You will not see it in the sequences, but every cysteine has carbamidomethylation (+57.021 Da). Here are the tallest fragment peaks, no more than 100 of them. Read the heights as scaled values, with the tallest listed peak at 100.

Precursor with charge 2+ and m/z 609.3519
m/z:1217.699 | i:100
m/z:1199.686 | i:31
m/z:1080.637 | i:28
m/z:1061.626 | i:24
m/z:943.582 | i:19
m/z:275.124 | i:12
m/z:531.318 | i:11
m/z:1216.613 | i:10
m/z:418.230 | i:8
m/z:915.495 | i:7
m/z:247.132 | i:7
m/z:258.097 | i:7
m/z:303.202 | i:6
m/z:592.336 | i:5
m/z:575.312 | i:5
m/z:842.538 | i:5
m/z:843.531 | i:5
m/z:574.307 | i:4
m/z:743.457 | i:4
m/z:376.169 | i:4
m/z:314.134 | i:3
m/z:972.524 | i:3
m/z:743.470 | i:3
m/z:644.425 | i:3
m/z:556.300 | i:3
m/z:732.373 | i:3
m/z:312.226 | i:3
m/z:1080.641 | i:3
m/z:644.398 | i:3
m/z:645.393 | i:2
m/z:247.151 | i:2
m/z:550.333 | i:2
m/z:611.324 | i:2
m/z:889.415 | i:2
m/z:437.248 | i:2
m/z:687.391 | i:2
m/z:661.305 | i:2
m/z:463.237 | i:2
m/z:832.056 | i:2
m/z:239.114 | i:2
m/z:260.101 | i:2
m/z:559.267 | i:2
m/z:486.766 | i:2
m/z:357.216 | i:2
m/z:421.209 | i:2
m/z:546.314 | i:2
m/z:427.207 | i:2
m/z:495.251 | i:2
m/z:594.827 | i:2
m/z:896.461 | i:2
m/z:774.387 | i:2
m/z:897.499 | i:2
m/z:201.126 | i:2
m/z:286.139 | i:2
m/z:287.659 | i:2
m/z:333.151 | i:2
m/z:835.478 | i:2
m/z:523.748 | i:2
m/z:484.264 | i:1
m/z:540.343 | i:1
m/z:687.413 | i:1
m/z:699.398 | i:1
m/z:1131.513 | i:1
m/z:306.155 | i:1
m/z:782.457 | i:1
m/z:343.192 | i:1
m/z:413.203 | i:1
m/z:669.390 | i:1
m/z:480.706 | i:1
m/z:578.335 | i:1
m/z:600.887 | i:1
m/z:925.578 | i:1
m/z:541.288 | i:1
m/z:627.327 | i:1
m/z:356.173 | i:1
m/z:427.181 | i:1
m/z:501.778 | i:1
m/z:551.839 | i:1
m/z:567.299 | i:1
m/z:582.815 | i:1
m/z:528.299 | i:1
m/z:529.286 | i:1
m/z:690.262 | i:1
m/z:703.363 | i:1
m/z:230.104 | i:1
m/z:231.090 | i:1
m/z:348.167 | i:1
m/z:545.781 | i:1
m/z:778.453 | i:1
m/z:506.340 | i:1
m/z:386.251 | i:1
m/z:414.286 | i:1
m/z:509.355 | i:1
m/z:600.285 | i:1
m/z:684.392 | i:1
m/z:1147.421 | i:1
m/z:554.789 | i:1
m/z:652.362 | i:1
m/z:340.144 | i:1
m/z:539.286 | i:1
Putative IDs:
  HHTVVLIDGVK 99%
Mods: none
Chemical formula: C55H92N16O15
Calculated mass: 1216.6928 Da
Matched intensity: 50%
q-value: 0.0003
Protein: Vitamin B12 receptor (CCNA_01826, A0A0H3C7I0)
Location: 110-120
Measured neutral mass: 1216.689 Da
Stretches of unproven order: V10-K11
Annotation: y3 (303.202), y4 (418.230), y5 (531.318), y6 (644.398), y7 (743.470), y8 (842.538), y9 (943.582), y10 (1080.641), b2 (275.124), b3 (376.169), b5 (574.307), b5++ (287.659), b6 (687.391), b8 (915.495), b9 (972.524), b9++ (486.766), y9-H2O (925.578), b5-H2O (556.300), b6-H2O (669.390), b7-H2O (782.457), b8-H2O (897.499), a2 (247.132), a5 (546.314), precursor (1217.699), internal IDG (286.139), internal VVL (312.226), internal HTVV (437.248)

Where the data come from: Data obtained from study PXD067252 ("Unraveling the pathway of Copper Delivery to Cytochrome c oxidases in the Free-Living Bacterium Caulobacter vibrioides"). The sample was sourced from Caulobacter vibrioides NA1000. Conditions of this sample: strain: NA1000; material: whole cells. For digestion, trypsin was used. Measurements were performed with timsTOF Pro as the instrument.